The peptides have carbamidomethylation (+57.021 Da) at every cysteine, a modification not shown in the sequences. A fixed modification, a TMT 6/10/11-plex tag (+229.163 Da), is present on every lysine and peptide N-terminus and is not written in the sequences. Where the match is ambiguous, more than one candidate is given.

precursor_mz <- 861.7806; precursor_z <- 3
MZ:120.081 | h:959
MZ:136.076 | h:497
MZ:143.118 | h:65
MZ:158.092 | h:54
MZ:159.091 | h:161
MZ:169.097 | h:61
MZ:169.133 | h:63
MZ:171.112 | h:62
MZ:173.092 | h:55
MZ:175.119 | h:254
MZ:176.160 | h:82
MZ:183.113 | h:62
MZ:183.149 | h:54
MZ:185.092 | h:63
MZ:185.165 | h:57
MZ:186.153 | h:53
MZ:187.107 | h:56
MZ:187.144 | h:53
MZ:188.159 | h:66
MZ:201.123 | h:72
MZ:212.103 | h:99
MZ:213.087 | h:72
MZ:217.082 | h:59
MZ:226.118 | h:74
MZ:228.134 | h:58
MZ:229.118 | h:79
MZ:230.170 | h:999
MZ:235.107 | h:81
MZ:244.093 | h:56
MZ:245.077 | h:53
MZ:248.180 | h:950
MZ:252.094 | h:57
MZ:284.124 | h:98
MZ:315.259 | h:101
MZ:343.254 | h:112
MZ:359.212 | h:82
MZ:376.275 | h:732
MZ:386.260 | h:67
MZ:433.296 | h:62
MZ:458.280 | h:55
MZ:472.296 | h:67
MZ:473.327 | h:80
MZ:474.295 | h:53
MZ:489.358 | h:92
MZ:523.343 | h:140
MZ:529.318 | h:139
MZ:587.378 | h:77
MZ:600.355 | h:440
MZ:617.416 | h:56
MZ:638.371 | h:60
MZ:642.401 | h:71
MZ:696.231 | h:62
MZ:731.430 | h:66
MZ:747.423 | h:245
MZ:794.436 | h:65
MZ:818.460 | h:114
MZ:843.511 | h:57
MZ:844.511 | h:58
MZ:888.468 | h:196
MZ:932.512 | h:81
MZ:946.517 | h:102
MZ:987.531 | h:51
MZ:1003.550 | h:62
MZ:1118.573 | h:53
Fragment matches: 120.081: F immonium, 158.092: y1-17, 175.119: y1, 230.170: intact tag, 359.212: b1, 458.280: b2, 529.318: b3, 600.355: b4, 747.423: b5, 818.460: b6, 932.512: y8, 946.517: b7, 1003.550: y9, 1118.573: y10
Putative peptide: EVAAFAQFGSDLDASTQQLLSR
Estimated confidence: 0.99
Mods: only the fixed ones
Chemical formula: C110[13C]4H180N29[15N]O38
Calculated mass: 2582.3179 Da
Error: +0.8 ppm
Bonds covered: 11 of 21
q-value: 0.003

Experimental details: Conditions of this sample: organism: Eulimnogammarus verrucosus; material: whole body; mixed conditions: heat shock (24.6 °C, 24 h), control 6 °C before and after exposition, pooled reference. Digested with trypsin. MS/MS acquired on Q Exactive. Fragment peaks have been charge-reduced to 1+ wherever their charge could be determined.